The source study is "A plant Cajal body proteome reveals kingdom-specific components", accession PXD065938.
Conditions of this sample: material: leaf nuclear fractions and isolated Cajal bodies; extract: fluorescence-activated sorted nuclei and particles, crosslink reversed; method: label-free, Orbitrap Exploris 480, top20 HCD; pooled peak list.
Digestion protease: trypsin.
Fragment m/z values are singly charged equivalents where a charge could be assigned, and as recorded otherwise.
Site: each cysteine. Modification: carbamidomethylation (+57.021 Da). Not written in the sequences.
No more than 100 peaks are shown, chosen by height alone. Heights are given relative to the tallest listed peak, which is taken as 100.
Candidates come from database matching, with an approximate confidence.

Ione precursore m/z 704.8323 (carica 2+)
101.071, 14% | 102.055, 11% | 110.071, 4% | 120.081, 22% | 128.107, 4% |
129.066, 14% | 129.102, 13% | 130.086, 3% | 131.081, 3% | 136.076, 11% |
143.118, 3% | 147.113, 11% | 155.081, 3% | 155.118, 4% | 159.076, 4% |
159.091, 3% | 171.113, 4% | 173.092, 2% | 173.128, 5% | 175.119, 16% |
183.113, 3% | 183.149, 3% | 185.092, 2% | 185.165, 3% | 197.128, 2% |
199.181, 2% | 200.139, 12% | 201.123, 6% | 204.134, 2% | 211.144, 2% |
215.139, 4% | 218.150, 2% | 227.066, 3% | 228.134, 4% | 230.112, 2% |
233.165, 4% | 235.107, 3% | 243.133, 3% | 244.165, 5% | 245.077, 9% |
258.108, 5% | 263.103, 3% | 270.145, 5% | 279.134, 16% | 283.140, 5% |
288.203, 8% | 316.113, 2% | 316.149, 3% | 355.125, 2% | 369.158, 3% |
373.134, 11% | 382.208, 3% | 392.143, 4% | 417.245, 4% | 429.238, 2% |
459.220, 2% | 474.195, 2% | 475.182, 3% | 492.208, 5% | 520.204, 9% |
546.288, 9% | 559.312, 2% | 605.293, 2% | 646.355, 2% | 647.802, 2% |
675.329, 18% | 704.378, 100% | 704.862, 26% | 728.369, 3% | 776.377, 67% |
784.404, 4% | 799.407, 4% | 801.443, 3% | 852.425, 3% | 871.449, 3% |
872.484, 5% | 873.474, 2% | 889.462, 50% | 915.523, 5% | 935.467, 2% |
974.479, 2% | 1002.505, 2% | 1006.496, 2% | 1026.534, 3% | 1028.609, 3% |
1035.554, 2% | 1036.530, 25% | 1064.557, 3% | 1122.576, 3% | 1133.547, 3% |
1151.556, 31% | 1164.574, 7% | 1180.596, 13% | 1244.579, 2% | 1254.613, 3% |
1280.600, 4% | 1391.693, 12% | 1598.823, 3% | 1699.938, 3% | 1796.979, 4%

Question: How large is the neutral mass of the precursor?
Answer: Subtract 1.00728 from the m/z and multiply the result by 2: 1407.650 Da.

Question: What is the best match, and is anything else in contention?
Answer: GAEDFLTEEEIR
Posterior probability: 0.99

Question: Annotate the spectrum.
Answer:
a2: 101.071
immonium E: 102.055
immonium F: 120.081
b2: 129.066
y1: 175.119
LT-18 internal: 197.128
LT internal: 215.139
ED-18 internal: 227.066
a3: 230.112
DF-28 internal: 235.107
EI internal: 243.133
ED internal: 245.077
b3: 258.108
DF internal: 263.103
y2: 288.203
AED internal: 316.113
b4-18: 355.125
b4: 373.134
EDF internal: 392.143
y3: 417.245
a5: 492.208
b5: 520.204
y4: 546.288
y5: 675.329
y6: 776.377
y7-18: 871.449
y7: 889.462
y8: 1036.530
y9-18: 1133.547
y9: 1151.556
y10: 1280.600

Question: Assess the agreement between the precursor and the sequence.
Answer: Error in ppm: -1.2 (calculated m/z 704.8332).

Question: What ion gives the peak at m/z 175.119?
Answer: m/z 175.119 corresponds to y1, i.e. the last residue (R), charge 1+.

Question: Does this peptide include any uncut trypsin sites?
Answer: There are none.